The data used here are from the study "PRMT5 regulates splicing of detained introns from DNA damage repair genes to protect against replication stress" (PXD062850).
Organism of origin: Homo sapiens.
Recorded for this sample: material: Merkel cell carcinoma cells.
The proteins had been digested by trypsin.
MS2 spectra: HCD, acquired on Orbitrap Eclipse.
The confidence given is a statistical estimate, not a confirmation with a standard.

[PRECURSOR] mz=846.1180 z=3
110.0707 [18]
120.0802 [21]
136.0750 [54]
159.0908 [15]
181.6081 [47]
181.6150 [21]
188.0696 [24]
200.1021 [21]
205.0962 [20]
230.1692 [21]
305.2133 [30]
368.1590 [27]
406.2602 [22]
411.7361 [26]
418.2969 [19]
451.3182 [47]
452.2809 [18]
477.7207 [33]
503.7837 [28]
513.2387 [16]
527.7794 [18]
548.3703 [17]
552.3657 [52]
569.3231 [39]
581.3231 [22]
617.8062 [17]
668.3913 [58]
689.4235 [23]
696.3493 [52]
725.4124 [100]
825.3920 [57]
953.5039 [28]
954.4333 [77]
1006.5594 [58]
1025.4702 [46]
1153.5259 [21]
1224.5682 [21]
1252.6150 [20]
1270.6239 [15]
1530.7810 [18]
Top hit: (tmtpro)-TYVGPMTESLFPGYHTK(tmtpro) (firm, 99%)
Modifications: a TMTpro tag on the N-terminus and a TMTpro tag on K17; Chemical formula: C105[13C]14H180N22[15N]4O32S; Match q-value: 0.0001; Protein match: Multifunctional procollagen lysine hydroxylase and glycosyltransferase LH3 (PLOD3, O60568); Residues: 629-645; Taxon: Homo sapiens; Neutral mass: 2535.332 Da; Stretches of unproven order: P5-M6, T7-S9, L10-F11, P12-Y14
Peaks accounted for: y(1) 451.3182, y(2) 552.3657, y(3) 689.4235, y(6) 1006.5594, y(6)++ 503.7837, b(1) 406.2602, b(2) 569.3231, b(3) 668.3913, b(4) 725.4124, b(6) 953.5039, b(9) 1270.6239, b(11) 1530.7810, b(9)-H2O 1252.6150, Imm-H 110.0707, Imm-F 120.0802, Imm-Y 136.0750, intact tag 305.2133